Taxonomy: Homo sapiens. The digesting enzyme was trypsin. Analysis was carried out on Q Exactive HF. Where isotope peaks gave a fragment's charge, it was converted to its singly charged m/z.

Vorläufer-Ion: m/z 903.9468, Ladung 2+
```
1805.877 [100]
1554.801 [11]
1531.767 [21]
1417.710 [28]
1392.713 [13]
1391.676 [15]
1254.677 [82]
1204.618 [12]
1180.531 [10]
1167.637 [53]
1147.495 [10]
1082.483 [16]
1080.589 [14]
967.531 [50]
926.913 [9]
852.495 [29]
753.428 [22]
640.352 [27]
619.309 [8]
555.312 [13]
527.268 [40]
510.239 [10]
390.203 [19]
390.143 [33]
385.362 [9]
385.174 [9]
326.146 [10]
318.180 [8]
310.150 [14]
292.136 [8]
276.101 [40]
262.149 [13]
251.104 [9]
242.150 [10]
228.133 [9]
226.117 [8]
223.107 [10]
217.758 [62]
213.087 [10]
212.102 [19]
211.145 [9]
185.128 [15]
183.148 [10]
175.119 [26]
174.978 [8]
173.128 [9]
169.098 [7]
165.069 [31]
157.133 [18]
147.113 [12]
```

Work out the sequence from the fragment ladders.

Precursor neutral mass is 1805.879 Da (m/z 903.9468, charge state 2+).

Reading from the C-terminal end, the y series starts at water plus a proton (19.018):
y1 175.119: +156.101 = R
y2 262.149: +87.030 = S
y3 390.203: +128.054 = Q
y4 527.268: +137.065 = H
y5 640.352: +113.084 = L/I
y6 753.428: +113.076 = L/I
y7 852.495: +99.067 = V
y8 967.531: +115.036 = D
y10 1167.637: +200.106 = a gap, perhaps L/I + S, or T + V
y11 1254.677: +87.040 = S
y13 1531.767: +277.090 = a gap, perhaps N + Y
Step from the final y ion to the whole peptide (MH+): 275.12 = a gap, perhaps F + Q, or K + M(+15.99)

Beginning at a proton (1.007), read the b ions from the N-terminus:
b2 276.101: +275.094 = a gap, perhaps M(+15.99) + Q
b3 390.143: +114.042 = N

Given the precursor mass, the b ion at 390.143 and the y ion at 1254.677 break bonds that are 163.07 apart: Y

What the steps support is [gap 275.094]NYS[gap 200.106]DVLLHQSR; they leave the rest open. Any L could be I.

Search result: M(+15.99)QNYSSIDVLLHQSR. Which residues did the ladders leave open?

Gap 275.094 -> M(+15.99)Q (275.094)
Gap 200.106 -> SI (200.116)
The whole peptide comes to 1805.873 Da, against 1805.879 measured.

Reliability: high
Peak assignments:
y(1) +R	175.119
y(2) +S	262.149
y(3) +Q	390.203
y(4) +H	527.268
y(5) +L	640.352
y(6) +L	753.428
y(7) +V	852.495
y(8) +D	967.531
y(10) +SI	1167.637
y(11) +S	1254.677
y(13) +NY	1531.767
b(2) +M(+15.99)Q	276.101
b(3) +N	390.143
y(4)-NH3	510.239
b(2)-CH4SO	212.102
b(3)-CH4SO	326.146